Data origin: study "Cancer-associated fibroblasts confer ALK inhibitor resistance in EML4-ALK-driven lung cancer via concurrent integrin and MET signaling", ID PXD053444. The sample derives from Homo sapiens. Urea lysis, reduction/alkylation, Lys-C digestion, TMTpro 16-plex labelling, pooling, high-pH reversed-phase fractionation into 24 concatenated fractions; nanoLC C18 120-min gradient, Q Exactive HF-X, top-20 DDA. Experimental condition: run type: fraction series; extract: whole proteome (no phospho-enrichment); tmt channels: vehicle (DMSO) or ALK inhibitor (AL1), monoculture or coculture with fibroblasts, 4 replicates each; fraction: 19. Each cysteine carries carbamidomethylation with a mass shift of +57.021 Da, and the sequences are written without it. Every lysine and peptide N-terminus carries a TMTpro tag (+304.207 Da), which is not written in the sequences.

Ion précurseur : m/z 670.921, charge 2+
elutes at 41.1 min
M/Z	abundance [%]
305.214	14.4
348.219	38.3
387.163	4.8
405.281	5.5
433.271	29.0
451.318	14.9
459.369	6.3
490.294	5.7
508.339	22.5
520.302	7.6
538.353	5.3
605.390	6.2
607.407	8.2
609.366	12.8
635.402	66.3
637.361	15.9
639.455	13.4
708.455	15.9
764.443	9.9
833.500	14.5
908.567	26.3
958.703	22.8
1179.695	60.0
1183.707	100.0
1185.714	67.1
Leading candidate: QSLTVGK (prob. 99%)
Chemical formula: C47[13C]14H107N11[15N]4O17 | Intensity explained: 27% | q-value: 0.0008 | From protein: Fibronectin type-III domain-containing protein 3A (FNDC3A, Q9Y2H6) | Protein's organism: Homo sapiens
Fragment matches:
y1: 451.318
y2: 508.339
y3: 607.407
y4: 708.455
y6: 908.567
b1: 433.271
b2: 520.302
b5: 833.500
a3: 605.390
tag ion: 305.214